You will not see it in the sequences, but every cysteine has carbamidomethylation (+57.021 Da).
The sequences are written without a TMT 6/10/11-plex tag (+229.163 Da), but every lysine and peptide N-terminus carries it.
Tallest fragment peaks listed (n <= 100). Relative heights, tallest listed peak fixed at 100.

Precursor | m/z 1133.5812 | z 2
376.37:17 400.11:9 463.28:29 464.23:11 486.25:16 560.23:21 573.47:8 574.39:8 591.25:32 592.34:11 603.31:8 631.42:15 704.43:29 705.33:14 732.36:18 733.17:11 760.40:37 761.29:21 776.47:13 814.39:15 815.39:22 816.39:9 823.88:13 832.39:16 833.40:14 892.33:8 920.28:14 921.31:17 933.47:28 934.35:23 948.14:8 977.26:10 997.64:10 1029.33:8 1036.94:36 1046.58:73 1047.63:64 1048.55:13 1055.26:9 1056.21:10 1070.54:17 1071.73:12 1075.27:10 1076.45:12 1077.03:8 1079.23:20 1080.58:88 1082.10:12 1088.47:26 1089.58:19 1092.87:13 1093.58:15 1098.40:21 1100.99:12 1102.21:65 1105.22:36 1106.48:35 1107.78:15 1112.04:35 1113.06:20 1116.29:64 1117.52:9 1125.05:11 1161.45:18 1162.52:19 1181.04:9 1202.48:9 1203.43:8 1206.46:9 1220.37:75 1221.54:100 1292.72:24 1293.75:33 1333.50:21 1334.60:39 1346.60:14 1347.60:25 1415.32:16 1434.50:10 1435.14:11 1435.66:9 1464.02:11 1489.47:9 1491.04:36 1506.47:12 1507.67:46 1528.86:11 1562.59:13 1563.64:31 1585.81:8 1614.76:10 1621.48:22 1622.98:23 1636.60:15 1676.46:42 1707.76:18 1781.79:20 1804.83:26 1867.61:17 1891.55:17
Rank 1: GLCAECGQDLTQLQSK 0.99
Modifications: only the fixed ones
Calculated monoisotopic mass: 2265.1499 Da
Precursor error: -0.9 ppm
Backbone bonds with an ion: 12 of 15
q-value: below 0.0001
Taxon: Mus musculus
Order taken from the database: G1-L2, Q8-D9, S15-K16
Peak identities: 400.11 is b2; 463.28 is y2; 464.23 is y2 13C; 560.23 is b3; 591.25 is y3; 592.34 is y3 13C; 603.31 is a4; 631.42 is b4; 704.43 is y4; 705.33 is y4 13C; 732.36 is a5; 760.40 is b5; 761.29 is b5 13C; 814.39 is y5-H2O; 815.39 is y5-NH3; 816.39 is y5-NH3 13C; 832.39 is y5; 892.33 is a6; 920.28 is b6; 933.47 is y6; 977.26 is b7; 1046.58 is y7; 1088.47 is b8-NH3; 1089.58 is b8-NH3 13C; 1202.48 is b9-H2O; 1220.37 is b9; 1333.50 is b10; 1346.60 is y10; 1434.50 is b11; 1562.59 is b12

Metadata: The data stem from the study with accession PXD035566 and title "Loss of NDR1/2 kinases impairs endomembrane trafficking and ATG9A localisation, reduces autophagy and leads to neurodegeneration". The biological source of the sample is Mus musculus. Sample conditions: strain: C57BL/6J background; material: hippocampus; time: postnatal day 20; extract: total proteome (phospho-enrichment flow-through), high-pH reversed-phase fraction; tmt mix: 5 control and 5 Ndr1/2 double knockout hippocampi; fraction: high-pH fraction 4. Peptides were produced with trypsin as the protease. Instrument: Orbitrap Eclipse (fragmentation by CID). Fragment m/z values are accurate only to about 0.5.